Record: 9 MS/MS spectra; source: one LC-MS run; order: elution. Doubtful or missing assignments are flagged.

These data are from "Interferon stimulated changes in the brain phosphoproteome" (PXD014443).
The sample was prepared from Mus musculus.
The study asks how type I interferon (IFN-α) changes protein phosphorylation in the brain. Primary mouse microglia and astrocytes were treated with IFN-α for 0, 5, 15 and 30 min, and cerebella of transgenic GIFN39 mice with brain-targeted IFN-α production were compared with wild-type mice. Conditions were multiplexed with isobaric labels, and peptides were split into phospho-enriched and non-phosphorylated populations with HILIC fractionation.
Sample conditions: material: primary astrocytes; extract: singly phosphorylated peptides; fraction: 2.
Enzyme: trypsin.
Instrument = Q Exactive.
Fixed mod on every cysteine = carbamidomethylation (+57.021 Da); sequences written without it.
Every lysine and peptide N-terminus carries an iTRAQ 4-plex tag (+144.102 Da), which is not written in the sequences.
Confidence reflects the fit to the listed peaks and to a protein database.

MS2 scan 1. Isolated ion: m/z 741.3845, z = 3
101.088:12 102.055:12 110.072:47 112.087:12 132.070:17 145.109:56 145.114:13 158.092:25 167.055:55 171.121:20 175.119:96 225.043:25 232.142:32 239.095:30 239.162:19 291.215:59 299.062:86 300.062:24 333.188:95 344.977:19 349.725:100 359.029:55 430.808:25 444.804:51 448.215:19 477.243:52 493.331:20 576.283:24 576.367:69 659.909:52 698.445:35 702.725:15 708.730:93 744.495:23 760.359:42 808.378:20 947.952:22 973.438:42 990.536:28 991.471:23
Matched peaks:
imm. E: 102.055
imm. R-NH3: 112.087
tag ion: 145.109
y1-NH3: 158.092
y1: 175.119
y3: 333.188
b4++: 444.804
y4: 448.215
b5++: 493.331
b7-H3PO4++: 576.367
precursor-H3PO4+++: 708.730
y9: 973.438
Top hit: KAQKPPS[+79.9663]PPAMEN[+0.9840]GTR (confidence 0.90)
PTMs: phosphorylation on S7 and deamidation on N13
Intensity explained: 38%
Bond coverage: 6 of 15
Species: Mus musculus
Precursor neutral mass: 2221.132 Da

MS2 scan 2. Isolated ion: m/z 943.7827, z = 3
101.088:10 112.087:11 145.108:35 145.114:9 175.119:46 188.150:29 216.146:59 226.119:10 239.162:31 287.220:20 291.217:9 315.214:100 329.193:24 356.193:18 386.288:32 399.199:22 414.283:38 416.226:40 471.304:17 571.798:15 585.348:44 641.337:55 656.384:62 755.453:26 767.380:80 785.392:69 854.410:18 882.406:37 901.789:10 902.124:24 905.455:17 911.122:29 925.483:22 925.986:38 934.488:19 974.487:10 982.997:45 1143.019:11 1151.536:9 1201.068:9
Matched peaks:
imm. R-NH3: 112.087
tag ion: 145.108
y1: 175.119
a1: 188.150
b1: 216.146
internal PQ: 226.119
a2: 287.220
b2: 315.214
a3: 386.288
y4-NH3: 399.199
b3: 414.283
y4: 416.226
b4: 471.304
b5: 585.348
y6: 641.337
b6: 656.384
b7: 755.453
y8-H3PO4: 767.380
y9-H3PO4: 882.406
precursor-H3PO4+++: 911.122
b18++: 925.483
b18++ isotope: 925.986
b19-NH3++: 974.487
b19++: 982.997
Top hit: AVVGNAVPCGARPGGARDN[+0.9840]GS[+79.9663]PQPGSR (confidence 0.90)
PTMs: deamidation on N19 and phosphorylation on S21
Intensity explained: 75%
Bond coverage: 12 of 26
Species: Mus musculus
Precursor neutral mass: 2828.326 Da

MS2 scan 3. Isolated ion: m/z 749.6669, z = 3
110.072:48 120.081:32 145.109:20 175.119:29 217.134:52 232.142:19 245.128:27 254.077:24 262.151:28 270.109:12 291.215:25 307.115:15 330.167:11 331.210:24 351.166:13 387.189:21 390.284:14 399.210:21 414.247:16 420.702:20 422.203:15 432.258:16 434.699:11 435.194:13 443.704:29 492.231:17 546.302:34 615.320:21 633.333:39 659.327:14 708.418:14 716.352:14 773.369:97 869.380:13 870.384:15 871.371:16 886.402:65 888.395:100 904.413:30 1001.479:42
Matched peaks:
imm. H: 110.072
imm. F: 120.081
tag ion: 145.109
y1: 175.119
internal PF-CO: 217.134
b1: 232.142
internal PF: 245.128
y2: 262.151
y5++: 330.167
b2: 331.210
y7++: 387.189
y3: 399.210
b3-H2O: 414.247
b3: 432.258
b4: 546.302
b5-H2O: 615.320
b5: 633.333
y5: 659.327
y6: 716.352
y7: 773.369
y8-H2O: 870.384
y8-NH3: 871.371
y8: 888.395
b8-H3PO4: 904.413
y9: 1001.479
Top hit: SVTNSSS[+79.9663]DPFLN[+0.9840]GGPYHSR (confidence 0.90)
PTMs: phosphorylation on S7 and deamidation on N12
Intensity explained: 72%
Bond coverage: 13 of 18
Species: Mus musculus
Precursor neutral mass: 2245.979 Da

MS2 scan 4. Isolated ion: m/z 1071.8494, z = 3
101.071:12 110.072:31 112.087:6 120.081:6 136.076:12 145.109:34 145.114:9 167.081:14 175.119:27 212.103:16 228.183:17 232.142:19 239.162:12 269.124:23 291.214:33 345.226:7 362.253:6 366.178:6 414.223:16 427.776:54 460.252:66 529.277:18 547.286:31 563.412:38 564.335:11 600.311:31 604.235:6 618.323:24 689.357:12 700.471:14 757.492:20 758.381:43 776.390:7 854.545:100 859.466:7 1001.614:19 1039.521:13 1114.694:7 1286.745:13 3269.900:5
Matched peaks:
imm. Q: 101.071
imm. H: 110.072
imm. F: 120.081
imm. Y: 136.076
tag ion: 145.109
internal PN: 212.103
b1: 232.142
internal PNG: 269.124
y1: 291.214
b2: 345.226
y5++: 427.776
b3: 460.252
b4-H2O: 529.277
b4: 547.286
y2: 563.412
internal PGHK: 564.335
b5-H2O: 600.311
internal PNGYGD: 604.235
b5: 618.323
b6: 689.357
y3: 700.471
y4: 757.492
b7-H3PO4: 758.381
y5: 854.545
y13++: 859.466
y6: 1001.614
y7: 1114.694
y9: 1286.745
Top hit: SLDSAAS[+79.9663]PQNGDQPNGYGDLFPGHKK with an M+1 precursor (confidence 0.50) or SLDSAAS[+79.9663]PQN[+0.9840]GDQPNGYGDLFPGHKK (confidence 0.40)
The 1 Da shift has two readings: isotope or deamidation.
Species: Mus musculus
Precursor neutral mass: 3212.526 Da (M+1 peak)

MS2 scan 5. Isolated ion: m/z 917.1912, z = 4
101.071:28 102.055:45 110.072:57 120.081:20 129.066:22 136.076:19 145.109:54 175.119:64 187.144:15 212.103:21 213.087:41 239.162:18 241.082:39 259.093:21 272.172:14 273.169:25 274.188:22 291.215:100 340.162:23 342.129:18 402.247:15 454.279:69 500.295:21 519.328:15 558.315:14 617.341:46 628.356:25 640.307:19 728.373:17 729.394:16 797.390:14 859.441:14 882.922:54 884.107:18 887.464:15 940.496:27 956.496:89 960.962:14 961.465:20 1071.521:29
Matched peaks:
imm. Q: 101.071
imm. E: 102.055
imm. H: 110.072
internal GA: 129.066
imm. Y: 136.076
tag ion: 145.109
internal PN: 212.103
internal DP: 213.087
internal EE-H2O: 241.082
internal EE: 259.093
b1: 273.169
y1-NH3: 274.188
y1: 291.215
internal PNQ: 340.162
y2: 454.279
b3: 500.295
y3: 617.341
b4: 628.356
y4-NH3: 728.373
b5: 729.394
b14++: 797.390
y5: 859.441
b16++: 882.922
b7: 887.464
b8-H2O: 940.496
y6: 956.496
b18++: 960.962
b18++ isotope: 961.465
y7: 1071.521
Top hit: QLNQTASAPNHTADNGVGAEEETLDPNQYYK with an M+2 precursor (confidence 0.85) or something else (confidence 0.15)
PTMs: only the fixed ones
Intensity explained: 81%
Bond coverage: 14 of 30
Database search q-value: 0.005
Species: Mus musculus
Precursor neutral mass: 3664.736 Da (M+2 peak)

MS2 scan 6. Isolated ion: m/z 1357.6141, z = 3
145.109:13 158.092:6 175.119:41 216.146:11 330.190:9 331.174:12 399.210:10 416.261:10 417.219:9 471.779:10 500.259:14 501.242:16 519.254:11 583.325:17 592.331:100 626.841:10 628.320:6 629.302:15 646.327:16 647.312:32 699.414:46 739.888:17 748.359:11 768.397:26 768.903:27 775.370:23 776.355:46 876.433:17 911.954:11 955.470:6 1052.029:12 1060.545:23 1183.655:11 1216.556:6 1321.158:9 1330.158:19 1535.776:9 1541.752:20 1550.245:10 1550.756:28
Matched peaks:
tag ion: 145.109
y1-NH3: 158.092
y1: 175.119
b1: 216.146
b2: 330.190
internal SSR: 331.174
b3-H2O: 399.210
y4: 416.261
b3: 417.219
y9++: 471.779
b4-H2O: 500.259
b4-NH3: 501.242
y12-H2O++: 583.325
y12++: 592.331
y13-H3PO4++: 626.841
b5-H2O: 628.320
b5-NH3: 629.302
b5: 646.327
y7: 699.414
y15-H3PO4++: 739.888
y16-H3PO4++: 768.397
y16-H3PO4++ isotope: 768.903
b6: 775.370
y18-H3PO4++: 876.433
y19-H3PO4++: 911.954
y20-H3PO4++: 955.470
y22-H3PO4++: 1060.545
y12: 1183.655
Top hit: ANSTQEPSQQPASSGAS[+79.9663]PLSASEGPES[+79.9663]PGSSRPSVAGLR with an M+1 precursor (confidence 0.45) or ANSTQEPS[+79.9663]QQPASSGASPLSASEGPES[+79.9663]PGSSRPSVAGLR with an M+1 precursor (confidence 0.20) or ANSTQEPSQQPAS[+79.9663]SGASPLSASEGPES[+79.9663]PGSSRPSVAGLR with an M+1 precursor (confidence 0.10) or ANSTQEPSQQPASS[+79.9663]GASPLSASEGPES[+79.9663]PGSSRPSVAGLR with an M+1 precursor (confidence 0.10)
Positional isomers that this scan does not fully resolve.
Species: Mus musculus
Precursor neutral mass: 4069.820 Da (M+1 peak)

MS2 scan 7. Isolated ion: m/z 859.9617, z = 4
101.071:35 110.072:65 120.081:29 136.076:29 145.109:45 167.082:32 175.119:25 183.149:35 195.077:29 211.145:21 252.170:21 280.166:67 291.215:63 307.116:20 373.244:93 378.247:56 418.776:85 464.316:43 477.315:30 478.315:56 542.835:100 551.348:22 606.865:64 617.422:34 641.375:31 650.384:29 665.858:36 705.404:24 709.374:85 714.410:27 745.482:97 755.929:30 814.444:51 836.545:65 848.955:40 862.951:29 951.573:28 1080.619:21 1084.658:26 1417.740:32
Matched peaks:
imm. Q: 101.071
imm. Y: 136.076
tag ion: 145.109
internal PL-CO: 183.149
internal PL: 211.145
y1: 291.215
b4++: 373.244
y2: 378.247
y5++: 418.776
y3: 477.315
b6++: 478.315
b7++: 542.835
b8++: 606.865
b3: 617.422
b9-H2O++: 641.375
b9++: 650.384
y9++: 665.858
b10-H2O++: 705.404
y10++: 709.374
b10++: 714.410
b4: 745.482
b11-H2O++: 755.929
y12++: 814.444
y5: 836.545
y13-H3PO4++: 848.955
y6: 951.573
y7: 1080.619
b7: 1084.658
y10: 1417.740
Top hit: SLKQPLEQSQTIS[+79.9663]PLSSYEDSKVSK with an M+1 precursor (confidence 0.60) or SLKQPLEQS[+79.9663]QTISPLSSYEDSKVSK with an M+1 precursor (confidence 0.25) or SLKQPLEQSQT[+79.9663]ISPLSSYEDSKVSK with an M+1 precursor (confidence 0.10)
Positional isomers that this scan does not fully resolve.
Precursor neutral mass: 3435.818 Da (M+1 peak)

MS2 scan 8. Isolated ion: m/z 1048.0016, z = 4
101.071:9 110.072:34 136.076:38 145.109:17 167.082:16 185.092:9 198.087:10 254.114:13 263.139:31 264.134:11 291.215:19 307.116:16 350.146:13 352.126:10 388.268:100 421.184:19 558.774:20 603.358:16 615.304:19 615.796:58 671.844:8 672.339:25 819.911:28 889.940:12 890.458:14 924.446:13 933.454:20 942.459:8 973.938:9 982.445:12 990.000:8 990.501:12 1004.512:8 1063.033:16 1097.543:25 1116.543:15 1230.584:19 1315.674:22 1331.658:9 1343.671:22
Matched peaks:
imm. Q: 101.071
imm. Y: 136.076
tag ion: 145.109
y1: 291.215
y2: 388.268
y9-NH3++: 558.774
y4: 603.358
b11-H3PO4++: 819.911
b14-H3PO4++: 942.459
b14-H2O++: 982.445
y8: 1004.512
b16-H3PO4++: 1063.033
y11: 1331.658
Top hit: S[+79.9663]QNRKSFEFEDASSLQSLYPSSPTENGTESQPK with an M+1 precursor (confidence 0.45) or SQNRKS[+79.9663]FEFEDASSLQSLYPSSPTENGTESQPK with an M+1 precursor (confidence 0.30) or SQNRKSFEFEDASS[+79.9663]LQSLYPSSPTENGTESQPK with an M+1 precursor (confidence 0.05) or SQNRKSFEFEDAS[+79.9663]SLQSLYPSSPTENGTESQPK with an M+1 precursor (confidence 0.05)
Positional isomers that this scan does not fully resolve.
Species: Mus musculus
Precursor neutral mass: 4187.977 Da (M+1 peak)

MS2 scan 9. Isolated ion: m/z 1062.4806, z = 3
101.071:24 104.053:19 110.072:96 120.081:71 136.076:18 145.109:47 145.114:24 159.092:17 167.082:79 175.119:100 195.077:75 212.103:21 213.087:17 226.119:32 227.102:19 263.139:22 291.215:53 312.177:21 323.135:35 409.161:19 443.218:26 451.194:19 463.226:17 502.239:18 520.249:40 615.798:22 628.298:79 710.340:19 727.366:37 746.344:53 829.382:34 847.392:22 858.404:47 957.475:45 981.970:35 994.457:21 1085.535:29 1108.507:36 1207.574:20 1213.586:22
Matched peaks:
imm. Q: 101.071
imm. M: 104.053
imm. H: 110.072
imm. F: 120.081
tag ion: 145.109
y1: 175.119
internal PQ: 226.119
internal PE: 227.102
y2: 312.177
y3: 443.218
b4: 463.226
b5-H2O: 502.239
b5: 520.249
y5: 628.298
y6-NH3: 710.340
y6: 727.366
b7: 746.344
b8-H2O: 829.382
b8: 847.392
y7: 858.404
y8: 957.475
b9: 994.457
y9: 1085.535
b10: 1108.507
b11: 1207.574
y10: 1213.586
Top hit: SGSSGPETFNVGSMPS[+79.9663]PQQQVMVGQMHR with an M+1 precursor (confidence 0.75) or SGSSGPETFNVGS[+79.9663]MPSPQQQVMVGQMHR with an M+1 precursor (confidence 0.25)
Positional isomers that this scan does not fully resolve.
Species: Mus musculus
Precursor neutral mass: 3184.420 Da (M+1 peak)